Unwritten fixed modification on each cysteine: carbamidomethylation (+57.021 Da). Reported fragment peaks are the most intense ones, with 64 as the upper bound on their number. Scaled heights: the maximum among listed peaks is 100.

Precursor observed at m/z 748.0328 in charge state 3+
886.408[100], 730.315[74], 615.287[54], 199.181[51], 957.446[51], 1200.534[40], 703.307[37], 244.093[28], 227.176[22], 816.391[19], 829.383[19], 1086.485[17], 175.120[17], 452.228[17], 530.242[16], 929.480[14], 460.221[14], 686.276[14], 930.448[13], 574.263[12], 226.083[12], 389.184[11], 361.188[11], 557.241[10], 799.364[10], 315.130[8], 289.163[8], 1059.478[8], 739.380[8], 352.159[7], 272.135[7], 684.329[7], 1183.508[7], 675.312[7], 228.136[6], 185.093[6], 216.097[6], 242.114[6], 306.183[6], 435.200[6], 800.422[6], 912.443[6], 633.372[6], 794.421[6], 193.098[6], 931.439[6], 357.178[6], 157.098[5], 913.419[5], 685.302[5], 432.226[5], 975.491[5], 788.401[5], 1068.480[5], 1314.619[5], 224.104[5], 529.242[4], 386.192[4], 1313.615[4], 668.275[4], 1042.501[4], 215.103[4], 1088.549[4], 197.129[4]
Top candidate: ILPSGFANEINEAGVDYYNR (99%)
Elemental formula: C100H148N26O33 | Calculated mass: 2241.0702 Da | Precursor mass error: +2.8 ppm | Explained intensity: 73% | Cleavages seen: 13 of 19 | Neutral mass: 2241.077 Da | Order not fixed by the main ion series: P3-N8
Peak identities:
157.10 internal GV
175.12 y1
185.09 internal PS
199.18 a2
215.10 internal VD
216.10 internal NE-CO
224.10 internal PSG-H2O
226.08 internal NE-H2O
227.18 b2
228.14 internal IN
242.11 internal PSG
244.09 internal NE
272.14 y2-NH3
289.16 y2
315.13 internal ANE
357.18 internal NEI
389.18 internal PSGF
435.20 y3-NH3
452.23 y3
460.22 internal PSGFA
574.26 internal PSGFAN
615.29 y4
730.32 y5
800.42 b8
829.38 y6
886.41 y7
912.44 b9-NH3
929.48 b9
957.45 y8
1068.48 y9-H2O
1086.49 y9
1183.51 y10-NH3
1200.53 y10
1313.62 y11
1314.62 y11+i

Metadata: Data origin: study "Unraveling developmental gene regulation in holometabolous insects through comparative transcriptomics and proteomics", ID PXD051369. organism=Bombyx mori. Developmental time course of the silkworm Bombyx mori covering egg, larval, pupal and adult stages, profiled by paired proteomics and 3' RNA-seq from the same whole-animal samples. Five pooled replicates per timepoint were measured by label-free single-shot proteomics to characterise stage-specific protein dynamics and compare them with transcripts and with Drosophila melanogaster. The sample: material: whole animal; time: pupa, day 3 post-pupation; stage: pupa. The peptides result from digestion with trypsin. The measurements used Orbitrap Exploris 480 as the mass spectrometer and HCD for fragmentation.